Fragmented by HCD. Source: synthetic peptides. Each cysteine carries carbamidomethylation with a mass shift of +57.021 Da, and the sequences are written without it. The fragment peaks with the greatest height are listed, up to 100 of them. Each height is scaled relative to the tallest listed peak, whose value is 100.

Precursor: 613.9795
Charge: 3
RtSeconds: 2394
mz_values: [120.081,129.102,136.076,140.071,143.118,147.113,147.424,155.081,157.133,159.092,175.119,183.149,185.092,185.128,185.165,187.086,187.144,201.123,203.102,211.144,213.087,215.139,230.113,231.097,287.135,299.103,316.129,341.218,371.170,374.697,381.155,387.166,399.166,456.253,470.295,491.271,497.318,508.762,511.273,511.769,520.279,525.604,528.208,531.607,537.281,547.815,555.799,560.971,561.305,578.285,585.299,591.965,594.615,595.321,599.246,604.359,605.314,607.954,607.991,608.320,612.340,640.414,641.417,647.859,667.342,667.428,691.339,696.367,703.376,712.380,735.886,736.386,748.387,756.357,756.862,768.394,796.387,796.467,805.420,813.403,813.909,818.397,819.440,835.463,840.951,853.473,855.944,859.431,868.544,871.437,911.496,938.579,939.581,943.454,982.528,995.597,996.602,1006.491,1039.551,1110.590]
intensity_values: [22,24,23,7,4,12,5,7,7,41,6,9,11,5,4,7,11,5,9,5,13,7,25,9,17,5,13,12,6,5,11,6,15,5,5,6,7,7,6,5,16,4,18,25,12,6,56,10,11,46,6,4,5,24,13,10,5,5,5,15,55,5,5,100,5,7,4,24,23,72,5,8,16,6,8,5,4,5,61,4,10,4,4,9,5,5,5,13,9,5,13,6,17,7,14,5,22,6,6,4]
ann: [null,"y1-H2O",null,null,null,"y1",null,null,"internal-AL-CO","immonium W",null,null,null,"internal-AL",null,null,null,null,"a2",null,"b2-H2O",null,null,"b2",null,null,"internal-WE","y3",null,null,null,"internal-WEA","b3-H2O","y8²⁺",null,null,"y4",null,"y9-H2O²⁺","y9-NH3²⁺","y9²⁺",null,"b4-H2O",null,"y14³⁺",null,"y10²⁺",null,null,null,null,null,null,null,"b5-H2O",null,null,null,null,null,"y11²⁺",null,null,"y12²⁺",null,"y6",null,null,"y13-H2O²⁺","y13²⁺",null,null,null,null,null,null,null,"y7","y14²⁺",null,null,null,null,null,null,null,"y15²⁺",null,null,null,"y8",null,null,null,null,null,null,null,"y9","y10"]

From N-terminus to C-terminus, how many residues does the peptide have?
16 residues in total.

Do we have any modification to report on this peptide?
No.

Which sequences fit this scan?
{"ETWEALAQDEGLRPPK": "very high, 99%"}